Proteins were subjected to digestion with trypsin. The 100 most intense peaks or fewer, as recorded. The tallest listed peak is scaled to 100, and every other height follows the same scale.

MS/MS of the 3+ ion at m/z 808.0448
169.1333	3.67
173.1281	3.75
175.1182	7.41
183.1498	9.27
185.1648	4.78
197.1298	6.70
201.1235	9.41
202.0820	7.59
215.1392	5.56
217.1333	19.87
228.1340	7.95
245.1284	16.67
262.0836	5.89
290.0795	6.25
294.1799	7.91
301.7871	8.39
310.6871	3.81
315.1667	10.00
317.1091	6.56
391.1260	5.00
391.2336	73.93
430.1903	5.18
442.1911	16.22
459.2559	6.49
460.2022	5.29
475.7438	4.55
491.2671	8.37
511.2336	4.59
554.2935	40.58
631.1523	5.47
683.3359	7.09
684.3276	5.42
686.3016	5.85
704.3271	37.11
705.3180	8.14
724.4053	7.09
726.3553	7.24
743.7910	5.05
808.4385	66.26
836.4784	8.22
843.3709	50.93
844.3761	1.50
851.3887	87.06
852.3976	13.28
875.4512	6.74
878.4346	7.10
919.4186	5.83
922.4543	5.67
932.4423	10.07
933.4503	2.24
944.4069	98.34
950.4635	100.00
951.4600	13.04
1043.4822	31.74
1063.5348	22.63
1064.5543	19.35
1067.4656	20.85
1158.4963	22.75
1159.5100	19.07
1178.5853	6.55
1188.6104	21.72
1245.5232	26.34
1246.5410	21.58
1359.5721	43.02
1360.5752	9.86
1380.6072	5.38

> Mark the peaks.
173.1281 -> VT-CO internal, 201.1235 -> VT internal, 202.0820 -> NS internal, 217.1333 -> PF-CO internal, 228.1340 -> LN internal, 245.1284 -> PF internal, 262.0836 -> TC[Carbamidomethyl] internal, 290.0795 -> C[Carbamidomethyl]E internal, 294.1799 -> y2, 315.1667 -> LNS internal, 317.1091 -> NSD internal, 391.1260 -> TC[Carbamidomethyl]E internal, 391.2336 -> y3, 430.1903 -> LNSD internal, 442.1911 -> b4-H2O, 460.2022 -> b4, 475.7438 -> b8++, 554.2935 -> y4, 683.3359 -> y5, 686.3016 -> b6-H2O, 704.3271 -> b6, 843.3709 -> y6, 844.3761 -> y6 iso1, 851.3887 -> b7, 852.3976 -> b7 iso1, 932.4423 -> b8-H2O, 933.4503 -> b8-H2O iso1, 944.4069 -> y7, 950.4635 -> b8, 951.4600 -> b8 iso1, 1043.4822 -> y8, 1063.5348 -> b9, 1158.4963 -> y9, 1245.5232 -> y10, 1359.5721 -> y11, 1360.5752 -> y11 iso1

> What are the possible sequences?
KDDTPFFVLNSDVTC[Carbamidomethyl]EYPFK
Assignment confidence: 0.99

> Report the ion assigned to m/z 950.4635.
m/z 950.4635 is b8: the first 8 residues (KDDTPFFV), charge 1+.

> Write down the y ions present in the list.
y2, y3, y4, y5, y6, y7, y8, y9, y10 and y11.

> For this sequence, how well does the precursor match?
Theory gives m/z 808.0472; the error is then -3.0 ppm.